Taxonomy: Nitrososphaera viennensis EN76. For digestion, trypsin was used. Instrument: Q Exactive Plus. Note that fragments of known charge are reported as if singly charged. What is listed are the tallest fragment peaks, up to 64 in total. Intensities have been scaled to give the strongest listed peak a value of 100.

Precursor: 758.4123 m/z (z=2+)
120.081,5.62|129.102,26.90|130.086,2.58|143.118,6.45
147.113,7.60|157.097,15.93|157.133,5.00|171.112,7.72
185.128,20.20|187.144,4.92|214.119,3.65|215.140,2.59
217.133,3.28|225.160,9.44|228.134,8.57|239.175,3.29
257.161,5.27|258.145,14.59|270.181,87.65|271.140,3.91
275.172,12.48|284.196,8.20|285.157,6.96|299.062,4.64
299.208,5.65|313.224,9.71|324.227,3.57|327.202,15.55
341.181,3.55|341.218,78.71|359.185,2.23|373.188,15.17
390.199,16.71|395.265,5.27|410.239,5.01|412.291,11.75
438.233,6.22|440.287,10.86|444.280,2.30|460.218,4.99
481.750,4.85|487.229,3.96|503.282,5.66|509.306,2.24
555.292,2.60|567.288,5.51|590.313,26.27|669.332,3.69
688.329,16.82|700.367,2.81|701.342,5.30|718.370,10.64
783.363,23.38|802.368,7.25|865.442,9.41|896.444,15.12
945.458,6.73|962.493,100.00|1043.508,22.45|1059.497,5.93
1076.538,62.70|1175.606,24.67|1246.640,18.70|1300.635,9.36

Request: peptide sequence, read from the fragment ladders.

The precursor has m/z 758.4123 and charge 2+, which gives a neutral mass of 1514.810 Da.

y ions: C-terminus first, starting mass water plus a proton (19.018):
y1 147.113: +128.095 = K
y2 275.172: +128.059 = Q
y3 390.199: +115.027 = D
y4 503.282: +113.083 = L/I
y5 590.313: +87.031 = S
y6 718.370: +128.057 = Q
y7 865.442: +147.072 = F
y8 962.493: +97.051 = P
y9 1076.538: +114.045 = N
y10 1175.606: +99.068 = V
y11 1246.640: +71.034 = A
From the last y ion to the intact peptide (MH+): 269.18 = maybe L/I + R; order not shown

The b series goes from the N-terminus, and its starting value is a proton (1.007):
b? 157.097: +156.090 = maybe R, or G + V; order not shown
b? 270.181: +113.084 = L/I
b? 341.218: +71.037 = A
b? 440.287: +99.069 = V

Result: [gap 156.090]LAVNPFQSLDQK, incomplete where a mass is shown. Each L may be isoleucine.

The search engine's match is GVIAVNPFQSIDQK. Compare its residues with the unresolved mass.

The gap of 156.090 is GV, calculated 156.090.
The whole peptide comes to 1514.809 Da, against 1514.810 measured.

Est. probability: 0.99
Marked peaks: 120.081 immonium F, 129.102 a2, 130.086 y1-NH3, 143.118 int. AV-CO, 147.113 y1, 157.097 b2, 157.133 int. IA-CO, 171.112 int. AV, 185.128 int. IA, 214.119 int. VN, 257.161 y2-H2O, 258.145 y2-NH3, 270.181 b3, 275.172 y2, 284.196 int. VIA, 285.157 int. AVN, 313.224 a4, 341.218 b4, 373.188 int. PFQ, 390.199 y3, 412.291 a5, 440.287 b5, 460.218 int. PFQS, 481.750 y8^2, 487.229 int. NPFQ, 503.282 y4, 590.313 y5, 688.329 int. PFQSID, 700.367 y6-H2O, 701.342 y6-NH3, 718.370 y6, 865.442 y7, 962.493 y8, 1076.538 y9, 1175.606 y10, 1246.640 y11